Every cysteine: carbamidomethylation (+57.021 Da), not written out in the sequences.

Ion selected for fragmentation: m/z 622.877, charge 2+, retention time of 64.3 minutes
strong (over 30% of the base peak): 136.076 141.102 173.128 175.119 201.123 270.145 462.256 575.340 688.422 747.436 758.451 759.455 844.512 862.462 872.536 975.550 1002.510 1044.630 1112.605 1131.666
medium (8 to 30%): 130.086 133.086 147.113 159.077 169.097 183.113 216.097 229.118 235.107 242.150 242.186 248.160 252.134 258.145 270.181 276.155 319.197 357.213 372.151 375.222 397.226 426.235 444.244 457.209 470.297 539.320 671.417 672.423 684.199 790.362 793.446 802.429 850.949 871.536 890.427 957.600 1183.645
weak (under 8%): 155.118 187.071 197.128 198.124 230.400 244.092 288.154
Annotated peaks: 130.09 is y1-NH3, 147.11 is y1, 173.13 is a2, 183.11 is b2-H2O, 201.12 is b2, 229.12 is int(VE), 242.19 is int(LK[+27.9949]-CO), 258.15 is y2-H2O, 270.15 is b3-H2O, 270.18 is int(LK[+27.9949]), 276.16 is y2, 288.15 is b3, 357.21 is y3-H2O, 375.22 is y3, 444.24 is y4-H2O, 462.26 is y4, 470.30 is y8-H2O²⁺, 539.32 is b5-H2O, 575.34 is y5, 688.42 is y6, 844.51 is y7, 957.60 is y8, 1044.63 is y9, 1131.67 is y10
Interpretation: ISSLK[+27.9949]ILSVEK (90%)
Formula: C56H101N13O18 | Matched intensity: 51% | Bond coverage: 10 of 10 | From protein: Titin (Ttn, A2ASS6) | Taxon: Mus musculus | Order taken from the database: none

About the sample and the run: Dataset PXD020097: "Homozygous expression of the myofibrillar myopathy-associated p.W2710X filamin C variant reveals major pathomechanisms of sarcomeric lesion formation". This one is from Mus musculus. Recorded for this sample: material: soleus muscle fiber sarcoplasm, laser-microdissected; extract: tryptic digest. The digestion used trypsin. The data come from Q Exactive.